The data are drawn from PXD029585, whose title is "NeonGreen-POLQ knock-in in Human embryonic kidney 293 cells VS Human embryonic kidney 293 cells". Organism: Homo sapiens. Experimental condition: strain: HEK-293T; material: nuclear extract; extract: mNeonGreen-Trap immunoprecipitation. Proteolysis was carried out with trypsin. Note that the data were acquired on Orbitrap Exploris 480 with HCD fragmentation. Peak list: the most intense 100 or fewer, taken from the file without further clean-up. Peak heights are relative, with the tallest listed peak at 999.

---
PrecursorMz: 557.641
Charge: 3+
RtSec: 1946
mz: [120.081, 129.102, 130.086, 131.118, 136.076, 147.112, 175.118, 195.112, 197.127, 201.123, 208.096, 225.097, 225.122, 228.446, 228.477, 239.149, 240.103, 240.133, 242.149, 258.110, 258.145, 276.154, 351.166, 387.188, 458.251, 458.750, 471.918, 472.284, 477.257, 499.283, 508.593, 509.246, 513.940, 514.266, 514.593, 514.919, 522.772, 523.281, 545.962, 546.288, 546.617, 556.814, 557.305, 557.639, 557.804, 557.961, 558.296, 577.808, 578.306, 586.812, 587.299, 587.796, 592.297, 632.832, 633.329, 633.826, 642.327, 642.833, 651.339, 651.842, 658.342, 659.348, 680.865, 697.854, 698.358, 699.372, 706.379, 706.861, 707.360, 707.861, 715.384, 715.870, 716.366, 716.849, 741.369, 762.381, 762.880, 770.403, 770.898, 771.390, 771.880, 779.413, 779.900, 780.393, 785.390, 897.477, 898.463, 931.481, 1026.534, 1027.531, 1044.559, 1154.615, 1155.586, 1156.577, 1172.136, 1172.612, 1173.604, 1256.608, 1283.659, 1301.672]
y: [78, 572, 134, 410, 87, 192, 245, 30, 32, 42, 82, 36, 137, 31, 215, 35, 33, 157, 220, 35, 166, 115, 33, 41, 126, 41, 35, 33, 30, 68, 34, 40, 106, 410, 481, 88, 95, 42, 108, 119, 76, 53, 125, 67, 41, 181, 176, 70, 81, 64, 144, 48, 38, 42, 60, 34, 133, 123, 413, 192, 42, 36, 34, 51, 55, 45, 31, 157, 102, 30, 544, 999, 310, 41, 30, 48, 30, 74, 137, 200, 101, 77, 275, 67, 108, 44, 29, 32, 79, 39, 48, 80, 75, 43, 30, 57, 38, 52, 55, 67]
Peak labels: 147.112 y1, 276.154 y2, 931.481 y7, 1044.559 y8, 1172.612 y9, 586.812 y9++, 1301.672 y10, 651.339 y10++, 715.384 y11++, 477.257 y11+++, 779.413 y12++, 242.149 b2, 499.283 b4, 129.102 y1-H2O, 130.086 y1-NH3, 258.145 y2-H2O, 387.188 y3-H2O, 1154.615 y9-H2O, 1155.586 y9-NH3, 577.808 y9-H2O++, 578.306 y9-NH3++, 1283.659 y10-H2O, 642.327 y10-H2O++, 706.379 y11-H2O++, 770.403 y12-H2O++, 770.898 y12-NH3++, 225.122 b2-NH3, 557.639 p+++, 642.833 y10-H2O++ isotope, 651.842 y10++ isotope
Peptide: LQKEQLQRELEEK (confident, 99%)
Mods: none
Chemical formula: C71H123N21O25
Explained intensity: 35%
Protein: Inner centromere protein (INCENP, Q9NQS7)
Order taken from the database: Q7-E11